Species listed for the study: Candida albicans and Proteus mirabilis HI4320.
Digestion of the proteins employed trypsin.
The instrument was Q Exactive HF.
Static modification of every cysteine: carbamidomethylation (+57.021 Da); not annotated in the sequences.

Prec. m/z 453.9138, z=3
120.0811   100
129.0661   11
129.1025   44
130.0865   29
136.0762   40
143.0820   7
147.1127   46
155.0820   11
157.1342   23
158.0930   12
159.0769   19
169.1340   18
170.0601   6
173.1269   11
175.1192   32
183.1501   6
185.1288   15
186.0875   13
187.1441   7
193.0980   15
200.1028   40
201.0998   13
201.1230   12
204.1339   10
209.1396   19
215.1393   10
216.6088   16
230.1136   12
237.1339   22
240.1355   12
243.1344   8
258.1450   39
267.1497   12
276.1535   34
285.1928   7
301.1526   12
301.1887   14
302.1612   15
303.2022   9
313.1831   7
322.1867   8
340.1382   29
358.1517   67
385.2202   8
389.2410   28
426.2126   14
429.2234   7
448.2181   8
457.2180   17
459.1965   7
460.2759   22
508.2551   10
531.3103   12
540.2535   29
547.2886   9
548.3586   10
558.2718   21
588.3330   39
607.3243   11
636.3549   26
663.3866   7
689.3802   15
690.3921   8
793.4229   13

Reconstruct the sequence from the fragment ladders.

The precursor is at m/z 453.9138, its charge is 3+, and its neutral mass is 1358.720 Da.

y series | from C-terminus | start H2O + H+ (19.018):
y1 147.1127: +128.0949 = K
y2 276.1535: +129.0408 = E
y3 389.2410: +113.0875 = L/I
y4 460.2759: +71.0349 = A
y5 531.3103: +71.0344 = A
y6 588.3330: +57.0227 = G
y7 689.3802: +101.0472 = T
The whole peptide (MH+) lies 670.35 above the last y ion, matching an unread stretch

From the N-terminus, the b series, with one proton (1.007) as its origin:
b 358.1517: +357.1444 = an unread stretch
b 457.2180: +99.0663 = V
b 558.2718: +101.0538 = T

From b 558.2718, y 689.3802 and the neutral mass: 113.08 = L/I

These steps get as far as {357.1444}VTLTGAALEK, leaving the gaps open. Leu and Ile weigh the same, so both are written L.

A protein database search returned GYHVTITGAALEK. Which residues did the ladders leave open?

Gap 357.1444 -> GYH (357.144)
The peptide's calculated mass is 1358.719 Da.

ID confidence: almost certain, 99%
Marked peaks:
147.1127	y1
276.1535	y2
389.2410	y3
460.2759	y4
531.3103	y5
588.3330	y6
689.3802	y7
358.1517	b3
457.2180	b4
558.2718	b5
607.3243	b12^2
129.1025	y1-H2O
130.0865	y1-NH3
258.1450	y2-H2O
340.1382	b3-H2O
540.2535	b5-H2O
193.0980	a2
429.2234	a4
129.0661	int GA
143.0820	int AA
157.1342	int AL-CO
159.0769	int TG
173.1269	int VT-CO
185.1288	int AL
187.1441	int TI-CO
200.1028	int GAA
201.1230	int VT
209.1396	int HV-CO
215.1393	int TI
230.1136	int TGA
237.1339	int HV
243.1344	int LE
301.1526	int TGAA
136.0762	imm(Y)